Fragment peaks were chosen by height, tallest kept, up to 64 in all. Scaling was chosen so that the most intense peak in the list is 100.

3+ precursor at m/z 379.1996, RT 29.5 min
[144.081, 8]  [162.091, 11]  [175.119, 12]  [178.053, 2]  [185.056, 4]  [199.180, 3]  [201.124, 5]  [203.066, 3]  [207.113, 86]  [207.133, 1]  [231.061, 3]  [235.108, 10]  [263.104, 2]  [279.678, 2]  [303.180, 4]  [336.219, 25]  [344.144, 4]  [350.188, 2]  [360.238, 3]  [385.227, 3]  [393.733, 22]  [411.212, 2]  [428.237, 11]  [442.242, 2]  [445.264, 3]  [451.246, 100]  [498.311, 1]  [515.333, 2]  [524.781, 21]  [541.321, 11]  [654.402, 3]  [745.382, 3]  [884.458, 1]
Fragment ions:
- 175.119: y1
- 203.066: internal DD-CO
- 207.113: a2
- 231.061: internal DD
- 235.108: b2
- 263.104: internal FD
- 279.678: y4²⁺
- 336.219: y5²⁺
- 344.144: internal DDL
- 350.188: y8³⁺
- 393.733: y6²⁺
- 428.237: y3-NH3
- 442.242: y7-H2O²⁺
- 445.264: y3
- 451.246: y7²⁺
- 524.781: y8²⁺
- 541.321: y4-NH3
- 654.402: y5-NH3
- 884.458: y7-NH3
Plausible peptides:
1. SFDDLINRR, confident, 99%
Calculated monoisotopic mass: 1134.5782 Da | Intensity explained: 86% | Backbone bonds with an ion: 7 of 8 | Source protein: Nuclear pore complex protein nup54 (nup54, Q55BX5) | Order not shown by the fragments: N7-R8

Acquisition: Organism of origin: Dictyostelium discoideum. Anti-FOS antibody bead immunoprecipitation from CHAPS lysate, elution with methylfucoside in urea, reduction, alkylation, LysC/trypsin digestion, C18 cleanup; nanoLC 75 min gradient, Q Exactive Plus, stepped HCD, top 20. Sample details: strain: AX3; genotype: wild type; treatment: immunoprecipitation with anti-O-Ser-fucose antibody; extract: anti-FOS immunoprecipitate. Proteolysis was carried out with trypsin. The fragmentation method was HCD, and the measurements were made on Q Exactive Plus.